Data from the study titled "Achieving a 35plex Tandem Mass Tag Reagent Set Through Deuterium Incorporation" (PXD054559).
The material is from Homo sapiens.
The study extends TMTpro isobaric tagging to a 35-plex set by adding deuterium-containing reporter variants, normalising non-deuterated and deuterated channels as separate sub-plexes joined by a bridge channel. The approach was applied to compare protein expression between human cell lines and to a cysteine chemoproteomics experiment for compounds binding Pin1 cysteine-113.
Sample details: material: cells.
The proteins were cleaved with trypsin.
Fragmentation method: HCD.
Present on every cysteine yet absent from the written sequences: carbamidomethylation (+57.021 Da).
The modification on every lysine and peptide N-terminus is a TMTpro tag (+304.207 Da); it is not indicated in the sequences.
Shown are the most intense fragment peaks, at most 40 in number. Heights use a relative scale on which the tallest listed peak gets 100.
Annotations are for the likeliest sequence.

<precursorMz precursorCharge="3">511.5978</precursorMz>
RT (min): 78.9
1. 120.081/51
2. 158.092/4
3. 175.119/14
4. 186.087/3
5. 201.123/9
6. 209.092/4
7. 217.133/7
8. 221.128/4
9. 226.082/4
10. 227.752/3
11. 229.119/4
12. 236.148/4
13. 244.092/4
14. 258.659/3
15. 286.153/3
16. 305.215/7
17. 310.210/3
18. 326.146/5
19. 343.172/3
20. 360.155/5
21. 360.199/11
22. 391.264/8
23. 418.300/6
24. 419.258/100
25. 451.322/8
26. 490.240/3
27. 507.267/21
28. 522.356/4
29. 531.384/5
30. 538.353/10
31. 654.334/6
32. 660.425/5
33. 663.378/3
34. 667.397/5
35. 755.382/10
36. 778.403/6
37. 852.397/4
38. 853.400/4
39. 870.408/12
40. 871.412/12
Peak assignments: {"175.119": "y_1 +R", "360.199": "y_3 +GQ", "507.267": "y_4 +F", "654.334": "y_5 +F", "755.382": "y_6 +T", "870.408": "y_7 +D", "419.258": "b_1 +N", "663.378": "b_3 +PF", "778.403": "b_4 +D", "158.092": "y_1-NH3", "286.153": "y_2-NH3", "343.172": "y_3-NH3", "490.240": "y_4-NH3", "852.397": "y_7-H2O", "391.264": "a_1", "186.087": "internal GQ", "360.155": "internal PFD", "120.081": "Imm-F", "305.215": "intact tag", "853.400": "y_7-H2O+i", "871.412": "y_7+i"}
Peptide call: NPFDTFFGQR
Certainty: secure
Close rivals: none close
Calculated mass: 1531.7744 Da; Error: -1.9 ppm; Cleavages seen: 7 of 9; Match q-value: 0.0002; Observed mass: 1531.772 Da; Residues whose order the peaks leave open: P2-F3, G8-Q9